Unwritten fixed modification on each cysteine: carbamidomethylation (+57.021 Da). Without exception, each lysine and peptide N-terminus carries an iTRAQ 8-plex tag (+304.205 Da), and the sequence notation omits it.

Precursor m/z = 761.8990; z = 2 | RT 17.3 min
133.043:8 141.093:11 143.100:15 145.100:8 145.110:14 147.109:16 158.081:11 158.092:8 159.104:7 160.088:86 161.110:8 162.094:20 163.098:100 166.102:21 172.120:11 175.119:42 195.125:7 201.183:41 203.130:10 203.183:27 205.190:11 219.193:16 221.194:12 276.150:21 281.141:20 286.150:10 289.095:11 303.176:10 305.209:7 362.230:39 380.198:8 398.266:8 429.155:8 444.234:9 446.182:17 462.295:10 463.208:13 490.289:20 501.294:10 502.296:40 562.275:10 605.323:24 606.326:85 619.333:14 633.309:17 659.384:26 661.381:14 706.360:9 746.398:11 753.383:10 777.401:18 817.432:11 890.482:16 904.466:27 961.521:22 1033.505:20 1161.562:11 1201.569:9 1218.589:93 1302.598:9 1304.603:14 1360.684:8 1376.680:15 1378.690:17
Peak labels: 175.119 [y1], 303.176 [y2], 463.208 [y3], 562.275 [y4], 633.309 [y5], 746.398 [y6], 817.432 [y7], 904.466 [y8], 1033.505 [y9], 1161.562 [y10], 362.230 [b1], 490.289 [b2], 619.333 [b3], 706.360 [b4], 777.401 [b5], 890.482 [b6], 961.521 [b7], 158.092 [y1-NH3], 286.150 [y2-NH3], 446.182 [y3-NH3], 462.295 [a2], 753.383 [precursor-NH3++], 133.043 [Imm-C(cam)], 305.209 [whole tag]
Putative peptide: GQESALAVCQR (prob. 99%)
Mods: only the fixed ones; Molecular formula: C55[13C]7H107N20[15N]O21S; Calculated monoisotopic mass: 1521.7876 Da; Explained intensity: 30%; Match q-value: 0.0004; From protein: Zn-dependent hydrolase (MAE_15230, B0JV11); Position in protein: 182-192; Taxon: Microcystis aeruginosa

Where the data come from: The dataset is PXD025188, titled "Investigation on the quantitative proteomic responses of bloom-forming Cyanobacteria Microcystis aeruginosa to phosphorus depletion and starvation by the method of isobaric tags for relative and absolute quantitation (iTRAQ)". Sampled organism(s): Microcystis aeruginosa. Recorded for this sample: strain: FACHB-905; material: cells; medium: BG-11 with varied phosphorus; time: 7 days; mixed conditions: phosphorus 5.4 mg/L (2 replicates), 0.054 mg/L (3 replicates), 0 mg/L (3 replicates); fraction: SCX fraction 5. The proteins underwent trypsin digestion. The mass spectrometer used was Q Exactive HF, with HCD as the fragmentation method.